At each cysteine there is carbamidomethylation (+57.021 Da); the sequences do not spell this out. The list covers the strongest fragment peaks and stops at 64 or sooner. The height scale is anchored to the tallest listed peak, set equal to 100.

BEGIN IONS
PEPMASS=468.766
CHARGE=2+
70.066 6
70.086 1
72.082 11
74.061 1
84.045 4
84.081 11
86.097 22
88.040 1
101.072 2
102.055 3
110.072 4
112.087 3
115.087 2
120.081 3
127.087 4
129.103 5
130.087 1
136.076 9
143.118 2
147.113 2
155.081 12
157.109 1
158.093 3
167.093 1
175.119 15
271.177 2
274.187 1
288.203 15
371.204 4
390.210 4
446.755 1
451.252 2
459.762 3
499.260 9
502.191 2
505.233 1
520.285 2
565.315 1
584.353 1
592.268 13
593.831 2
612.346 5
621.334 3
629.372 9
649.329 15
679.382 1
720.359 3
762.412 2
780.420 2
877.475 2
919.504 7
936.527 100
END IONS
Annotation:
ion	m/z
parent	936.527
Imm-L/I	86.097
y2	288.203
b5	649.329
y1	175.119
Imm-V	72.082
Imm-Y	136.076
Imm-E-18	84.045
y1-17	158.093
Imm-R-17	112.087
parent-18^2	459.762
a5	621.334
Imm-E	102.055
b4	520.285
y6	780.420
y2-17	271.177
b6	762.412
Imm-T	74.061
y1-18	157.109
y5	679.382
Rank 1: RTVYELR
Est. probability: 99%
Mods: none; Monoisotopic mass: 935.5189 Da; Backbone bonds with an ion: 5 of 6; Protein's organism: Pseudomonas aeruginosa; Stretches of unproven order: V3-Y4

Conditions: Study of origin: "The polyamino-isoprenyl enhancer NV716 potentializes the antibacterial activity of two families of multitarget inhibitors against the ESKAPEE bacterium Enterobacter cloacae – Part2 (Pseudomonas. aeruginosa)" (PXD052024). The biological material was derived from Pseudomonas aeruginosa BWHPSA046. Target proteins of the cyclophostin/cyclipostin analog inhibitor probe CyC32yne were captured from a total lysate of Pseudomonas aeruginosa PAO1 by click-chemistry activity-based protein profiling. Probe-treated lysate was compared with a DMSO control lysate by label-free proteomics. Sample details: strain: PAO1; material: total cell lysate; extract: streptavidin enrichment of desthiobiotin-clicked proteins. Proteins were cut into peptides with trypsin. Acquired on Q Exactive Plus. These are deconvoluted peaks, so an ion of higher charge, the precursor included, can appear at its 1+ m/z.